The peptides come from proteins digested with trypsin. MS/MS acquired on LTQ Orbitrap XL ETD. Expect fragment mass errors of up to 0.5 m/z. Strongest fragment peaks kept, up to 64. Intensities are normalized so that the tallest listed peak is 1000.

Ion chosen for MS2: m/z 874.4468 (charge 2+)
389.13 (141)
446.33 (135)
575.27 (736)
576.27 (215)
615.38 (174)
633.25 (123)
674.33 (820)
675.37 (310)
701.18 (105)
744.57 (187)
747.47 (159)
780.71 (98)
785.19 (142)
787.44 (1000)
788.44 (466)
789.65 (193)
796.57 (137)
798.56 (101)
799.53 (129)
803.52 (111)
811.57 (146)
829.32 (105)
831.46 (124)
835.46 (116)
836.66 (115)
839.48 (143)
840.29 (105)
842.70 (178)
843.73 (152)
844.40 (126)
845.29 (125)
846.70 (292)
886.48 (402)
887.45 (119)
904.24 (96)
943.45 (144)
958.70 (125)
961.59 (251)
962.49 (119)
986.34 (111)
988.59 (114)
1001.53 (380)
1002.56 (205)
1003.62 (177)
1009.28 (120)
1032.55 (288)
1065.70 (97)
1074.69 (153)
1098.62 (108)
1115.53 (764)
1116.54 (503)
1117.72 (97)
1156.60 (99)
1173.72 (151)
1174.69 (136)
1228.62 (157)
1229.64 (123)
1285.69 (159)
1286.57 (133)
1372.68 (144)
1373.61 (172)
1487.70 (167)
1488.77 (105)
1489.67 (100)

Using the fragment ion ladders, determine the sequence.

With m/z 874.4468 and charge 2+, the precursor has a neutral mass of 1746.879 Da.

Starting from water plus a proton (19.018), the y series reads from the C-terminus:
y? 446.33: +427.31 = a gap, not read here
y? 575.27: +128.94 = E
y? 674.33: +99.06 = V
y? 787.44: +113.11 = L/I
y? 886.48: +99.04 = V
y? 1001.53: +115.05 = D
y? 1115.53: +114.00 = N
y? 1228.62: +113.09 = L/I
y? 1285.69: +57.07 = G
y? 1372.68: +86.99 = S
y? 1487.70: +115.02 = D
Delta (MH+ - last y): 260.19 = a gap, perhaps E + M, or F + L/I, or L/I + M(+15.99), or P + Y

b-ion series, N-terminus onward, starting at 1.007 (a proton):
b? 633.25: +632.24 = a gap, not read here
b? 747.47: +114.22 = N
b? 961.59: +214.12 = a gap, perhaps D + V, or L/I + T
b? 1074.69: +113.10 = L/I
b? 1173.72: +99.03 = V

So far the sequence reads [260.19]DSGLNDVLVE[427.31], with masses in place of the unread parts. L = Leu or Ile.

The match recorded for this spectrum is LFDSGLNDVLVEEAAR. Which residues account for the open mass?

LF weighs 260.152, for the gap of 260.19.
EAAR weighs 427.218, for the gap of 427.31.
Peptide mass: 1746.879 Da (calculated).

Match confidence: firm, 99%
Explained peaks:
ion	m/z
y7	787.44
y6	674.33
y10	1115.53
y5	575.27
y10 isotope	1116.54
y7 isotope	788.44
y8	886.48
y9	1001.53
y6 isotope	675.37
b9	961.59
y5 isotope	576.27
y9 isotope	1002.56
y14 2+	744.57
y14	1487.70
y12	1285.69
b7	747.47
y11	1228.62
b10	1074.69
b11	1173.72
y13	1372.68
b9-H2O	943.45
b11 isotope	1174.69
y4	446.33
y12 isotope	1286.57
b8-H2O	844.40
b6	633.25
y11 isotope	1229.64
y8 isotope	887.45
b9 isotope	962.49
y14 isotope	1488.77
b11-NH3	1156.60